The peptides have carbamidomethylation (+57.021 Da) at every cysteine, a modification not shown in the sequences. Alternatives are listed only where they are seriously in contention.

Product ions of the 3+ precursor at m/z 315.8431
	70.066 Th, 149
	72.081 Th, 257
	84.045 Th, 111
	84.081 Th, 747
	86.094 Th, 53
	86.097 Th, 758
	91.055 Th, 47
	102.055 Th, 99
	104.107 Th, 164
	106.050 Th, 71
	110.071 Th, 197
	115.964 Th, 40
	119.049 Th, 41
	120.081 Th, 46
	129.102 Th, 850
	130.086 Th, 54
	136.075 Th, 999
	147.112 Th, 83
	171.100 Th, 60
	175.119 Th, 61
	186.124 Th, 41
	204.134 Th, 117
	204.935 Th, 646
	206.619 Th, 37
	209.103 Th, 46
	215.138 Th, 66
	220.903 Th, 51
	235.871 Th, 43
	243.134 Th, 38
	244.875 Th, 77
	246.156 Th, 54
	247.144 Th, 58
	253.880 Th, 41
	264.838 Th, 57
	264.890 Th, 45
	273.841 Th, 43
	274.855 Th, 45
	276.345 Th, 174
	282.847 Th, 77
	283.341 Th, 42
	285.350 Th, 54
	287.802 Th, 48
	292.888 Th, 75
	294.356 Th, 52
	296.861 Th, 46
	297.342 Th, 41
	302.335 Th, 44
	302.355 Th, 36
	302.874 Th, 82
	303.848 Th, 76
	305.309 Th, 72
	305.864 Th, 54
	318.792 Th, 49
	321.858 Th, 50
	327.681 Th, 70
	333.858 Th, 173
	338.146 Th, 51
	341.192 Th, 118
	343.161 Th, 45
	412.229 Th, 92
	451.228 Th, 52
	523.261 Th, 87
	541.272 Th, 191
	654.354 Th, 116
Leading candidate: YKIEAHGK [very strong, 99%]
Modifications: none | Elemental formula: C43H68N12O12 | Share of listed intensity explained: 58% | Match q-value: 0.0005 | Species: Mus musculus | Neutral mass: 944.507 Da | Order taken from the database: Y1-K2
Interpreted peaks: [(84.045, "imm(E-H2O)"), (84.081, "imm(K-NH3)"), (86.097, "imm(L/I)"), (102.055, "imm(E)"), (110.071, "imm(H)"), (129.102, "y1-H2O"), (130.086, "y1-NH3"), (136.075, "imm(Y)"), (147.112, "y1"), (171.100, "y3^2"), (186.124, "y2-H2O"), (204.134, "y2"), (206.619, "y4^2"), (327.681, "y6^2"), (338.146, "int(EAH)"), (341.192, "y3"), (412.229, "y4"), (451.228, "int(IEAH)"), (523.261, "y5-H2O"), (541.272, "y5"), (654.354, "y6")]

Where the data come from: Organism: Mus musculus. Heart lysates in RIPA buffer immunoprecipitated with anti-DBT, anti-MCCA or IgG on protein G beads; tryptic peptides analysed label-free by nanoLC C18 on Q Exactive HF, positive ESI, data-dependent acquisition. The sample: treatment: IgG control pull-down. Digestion protease: trypsin. Fragmentation method: HCD.